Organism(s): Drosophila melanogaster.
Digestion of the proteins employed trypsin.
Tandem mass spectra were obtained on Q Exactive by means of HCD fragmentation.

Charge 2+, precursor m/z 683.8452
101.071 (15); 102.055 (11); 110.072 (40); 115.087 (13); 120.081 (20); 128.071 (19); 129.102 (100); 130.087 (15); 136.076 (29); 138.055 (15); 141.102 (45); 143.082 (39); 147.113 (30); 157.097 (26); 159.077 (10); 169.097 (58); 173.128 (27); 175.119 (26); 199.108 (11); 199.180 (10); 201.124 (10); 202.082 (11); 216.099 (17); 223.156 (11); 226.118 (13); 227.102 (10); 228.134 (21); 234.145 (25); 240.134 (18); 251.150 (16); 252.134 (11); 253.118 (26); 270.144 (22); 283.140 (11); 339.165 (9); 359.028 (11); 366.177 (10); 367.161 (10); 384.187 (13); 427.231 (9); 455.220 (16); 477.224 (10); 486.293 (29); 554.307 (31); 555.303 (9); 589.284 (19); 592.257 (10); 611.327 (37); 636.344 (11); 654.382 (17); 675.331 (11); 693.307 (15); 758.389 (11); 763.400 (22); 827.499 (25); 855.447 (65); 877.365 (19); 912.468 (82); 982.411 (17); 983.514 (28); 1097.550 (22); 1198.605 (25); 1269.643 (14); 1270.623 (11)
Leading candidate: PATNAGPFGPPNAR
Chance of being right: 99%
Modifications: none
Elemental formula: C60H91N19O18
Theoretical neutral mass: 1365.6789 Da
Error: -2.3 ppm
Protein match: YTH domain-containing family protein (Ythdf, Q9VBZ5)
Residues: 287-300
Species: Drosophila melanogaster
Order taken from the database: P10-A13
Fragment assignments:
175.119 → y1
554.307 → y5
611.327 → y6
758.389 → y7
855.447 → y8
912.468 → y9
983.514 → y10
1097.550 → y11
1198.605 → y12
1269.643 → y13
169.097 → b2
270.144 → b3
384.187 → b4
455.220 → b5
252.134 → b3-H2O
366.177 → b4-H2O
367.161 → b4-NH3
141.102 → a2
427.231 → a5
675.331 → p-NH3++
226.118 → internal AGP
283.140 → internal PNA
120.081 → F immonium